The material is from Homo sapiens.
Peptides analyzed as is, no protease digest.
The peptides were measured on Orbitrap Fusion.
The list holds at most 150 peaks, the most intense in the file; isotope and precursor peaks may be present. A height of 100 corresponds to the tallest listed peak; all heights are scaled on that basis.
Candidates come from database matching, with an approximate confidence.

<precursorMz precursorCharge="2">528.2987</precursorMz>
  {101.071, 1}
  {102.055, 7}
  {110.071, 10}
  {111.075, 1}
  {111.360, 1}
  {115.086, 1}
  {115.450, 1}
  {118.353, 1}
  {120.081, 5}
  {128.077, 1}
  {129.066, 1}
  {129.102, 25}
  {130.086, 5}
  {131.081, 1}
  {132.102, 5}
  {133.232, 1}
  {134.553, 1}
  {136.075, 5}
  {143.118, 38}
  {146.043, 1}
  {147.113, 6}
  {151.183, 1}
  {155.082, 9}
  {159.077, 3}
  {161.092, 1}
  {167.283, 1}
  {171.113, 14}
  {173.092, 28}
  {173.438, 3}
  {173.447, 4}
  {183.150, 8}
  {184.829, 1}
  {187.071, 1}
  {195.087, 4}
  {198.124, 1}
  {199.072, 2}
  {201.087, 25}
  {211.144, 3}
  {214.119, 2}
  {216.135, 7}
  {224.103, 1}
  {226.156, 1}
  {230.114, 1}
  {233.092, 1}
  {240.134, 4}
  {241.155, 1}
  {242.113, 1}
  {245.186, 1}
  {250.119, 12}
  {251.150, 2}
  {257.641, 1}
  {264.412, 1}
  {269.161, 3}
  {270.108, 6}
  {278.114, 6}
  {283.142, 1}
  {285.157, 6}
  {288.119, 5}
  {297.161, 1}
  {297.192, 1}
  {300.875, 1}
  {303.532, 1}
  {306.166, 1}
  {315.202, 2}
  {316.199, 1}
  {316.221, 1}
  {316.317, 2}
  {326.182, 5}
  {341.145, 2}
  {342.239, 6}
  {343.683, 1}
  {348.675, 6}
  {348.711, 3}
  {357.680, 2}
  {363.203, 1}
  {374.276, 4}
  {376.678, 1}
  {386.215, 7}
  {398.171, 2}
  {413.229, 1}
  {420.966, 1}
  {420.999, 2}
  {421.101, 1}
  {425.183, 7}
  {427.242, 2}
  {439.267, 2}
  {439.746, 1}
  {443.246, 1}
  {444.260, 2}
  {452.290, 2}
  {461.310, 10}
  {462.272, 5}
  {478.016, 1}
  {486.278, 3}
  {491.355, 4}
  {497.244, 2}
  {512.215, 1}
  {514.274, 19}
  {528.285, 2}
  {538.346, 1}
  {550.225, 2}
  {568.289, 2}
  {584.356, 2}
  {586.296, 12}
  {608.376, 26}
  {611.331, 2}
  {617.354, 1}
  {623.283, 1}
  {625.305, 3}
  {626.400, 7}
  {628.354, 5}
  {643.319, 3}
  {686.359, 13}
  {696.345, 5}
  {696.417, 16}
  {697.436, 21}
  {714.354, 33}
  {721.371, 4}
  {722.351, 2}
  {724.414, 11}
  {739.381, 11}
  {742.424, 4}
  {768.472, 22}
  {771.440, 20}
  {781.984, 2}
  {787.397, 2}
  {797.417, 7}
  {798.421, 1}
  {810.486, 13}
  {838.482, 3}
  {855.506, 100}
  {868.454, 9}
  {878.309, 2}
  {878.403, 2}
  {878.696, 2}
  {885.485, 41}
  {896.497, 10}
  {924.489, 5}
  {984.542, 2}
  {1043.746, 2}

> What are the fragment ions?
y1 +I at 132.102, y2 +L at 245.186, y3 +P at 342.239, y5 +RQ at 626.400, y6 +A at 697.436, y7 +A at 768.472, y8 +S at 855.506, y9 +E at 984.542, b2 +AE at 201.087, b3 +S at 288.119, b6 +AAR at 586.296, b7 +Q at 714.354, b7++ at 357.680, b9 +PL at 924.489, y4-H2O at 452.290, y8-NH3 at 838.482, b3-H2O at 270.108, b4-H2O at 341.145, b6-H2O at 568.289, b7-H2O at 696.345, b7-H2O++ at 348.675, a2 at 173.092, a7 at 686.359, a9 at 896.497, internal-SAA at 230.114, internal-SAAR at 386.215, internal-AARQ at 427.242, immonium Q at 101.071, immonium E at 102.055

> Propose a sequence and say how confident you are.
AESAARQPLI
Conf.: 99%
Likely also present: AVNYFSKVK (2+, m/z 528.30): y1 at 147.113, b2 at 171.113, b3 at 285.157, y3 at 374.276, y4 at 461.310, y5 at 608.376, y6 at 771.440, y7 at 885.485